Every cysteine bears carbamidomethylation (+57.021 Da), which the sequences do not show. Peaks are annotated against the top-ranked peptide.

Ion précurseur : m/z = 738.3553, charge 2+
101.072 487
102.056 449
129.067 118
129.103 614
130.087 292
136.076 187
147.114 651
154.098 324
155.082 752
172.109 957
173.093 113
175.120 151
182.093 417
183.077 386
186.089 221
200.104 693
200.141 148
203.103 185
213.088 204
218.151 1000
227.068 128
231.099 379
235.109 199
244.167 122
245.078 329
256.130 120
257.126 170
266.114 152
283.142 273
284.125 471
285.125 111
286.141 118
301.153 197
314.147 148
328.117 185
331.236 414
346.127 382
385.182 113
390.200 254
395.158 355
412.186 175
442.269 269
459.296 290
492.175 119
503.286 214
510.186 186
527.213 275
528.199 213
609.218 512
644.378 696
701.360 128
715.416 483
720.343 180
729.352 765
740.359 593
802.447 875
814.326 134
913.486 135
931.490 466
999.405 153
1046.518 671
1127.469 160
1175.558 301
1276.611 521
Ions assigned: 101.072 [a1], 102.056 [imm E], 129.067 [internal AG], 129.103 [y1-18], 130.087 [y1-17], 147.114 [y1], 155.082 [internal AT-18], 172.109 [a2], 173.093 [internal AT], 182.093 [b2-18], 183.077 [b2-17], 186.089 [internal GQ], 200.104 [b2], 200.141 [y2-18], 203.103 [internal TE-28], 213.088 [internal TE-18], 218.151 [y2], 227.068 [internal ED-18], 231.099 [internal TE], 245.078 [internal ED], 257.126 [internal QQ], 283.142 [b3-18], 284.125 [b3-17], 301.153 [b3], 314.147 [internal GQQ], 328.117 [internal TED-18], 331.236 [y3], 346.127 [internal TED], 385.182 [internal AGQQ], 412.186 [b4-18], 442.269 [y4-17], 459.296 [y4], 527.213 [b5-18], 528.199 [b5-17], 644.378 [y6], 715.416 [y7], 729.352 [p-18^2], 802.447 [y8], 814.326 [b8-18], 913.486 [y9-18], 931.490 [y9], 999.405 [b10-18], 1046.518 [y10], 1127.469 [b11-18], 1175.558 [y11], 1276.611 [y12]
Peptide call: QATEDESAGQQLAK
Estimated confidence: 0.99
Modifications: none
Molecular formula: C59H98N18O26
Monoisotopic mass: 1474.6900 Da
Precursor error: +4.1 ppm
Explained intensity: 81%
Protein's organism: Candida albicans
Observed mass: 1474.696 Da
Stretches of unproven order: Q1-A2, G9-Q10

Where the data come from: The biological source of the sample is Candida albicans. Sample details: material: isolated mitochondria; extract: FASP trypsin digest. Enzymatic digestion was performed using trypsin. Acquisition details: instrument LTQ Orbitrap Elite, fragmentation HCD.